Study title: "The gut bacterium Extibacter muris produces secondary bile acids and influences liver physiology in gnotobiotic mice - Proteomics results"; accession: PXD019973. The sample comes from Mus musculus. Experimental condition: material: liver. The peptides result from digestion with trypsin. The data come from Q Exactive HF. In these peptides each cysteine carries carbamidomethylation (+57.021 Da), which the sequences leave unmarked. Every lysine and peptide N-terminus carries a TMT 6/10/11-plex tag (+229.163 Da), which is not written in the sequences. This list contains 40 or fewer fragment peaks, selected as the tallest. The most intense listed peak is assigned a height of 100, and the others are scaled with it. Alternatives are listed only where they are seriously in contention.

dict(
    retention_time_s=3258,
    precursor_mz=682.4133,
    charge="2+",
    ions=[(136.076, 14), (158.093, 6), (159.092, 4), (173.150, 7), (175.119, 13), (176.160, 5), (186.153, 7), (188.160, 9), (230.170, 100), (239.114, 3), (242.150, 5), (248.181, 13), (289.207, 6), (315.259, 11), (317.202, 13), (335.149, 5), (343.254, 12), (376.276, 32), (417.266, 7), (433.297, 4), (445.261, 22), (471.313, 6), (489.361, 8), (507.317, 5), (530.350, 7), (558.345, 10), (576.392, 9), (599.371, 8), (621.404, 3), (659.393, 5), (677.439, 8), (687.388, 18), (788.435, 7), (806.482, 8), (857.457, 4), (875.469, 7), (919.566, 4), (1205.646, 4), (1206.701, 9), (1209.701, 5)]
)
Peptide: SQLETSLK
Confidence: 99%
Runners-up: none in contention
Modifications: only the fixed ones
Monoisotopic mass: 1362.8124 Da
Cleavages seen: 7 of 7
Protein: Aflatoxin B1 aldehyde reductase member 2 (Akr7a2, Q8CG76)
Residues: 129-136
Taxon: Mus musculus
Peak assignments:
230.17  tag ion
376.28  y1
445.26  b2
687.39  b4
317.20  b1
558.35  b3
576.39  y3
677.44  y4
489.36  y2
806.48  y5
417.27  a2
788.44  b5
530.35  a3
875.47  b6
289.21  a1
659.39  a4
857.46  b6-18
919.57  y6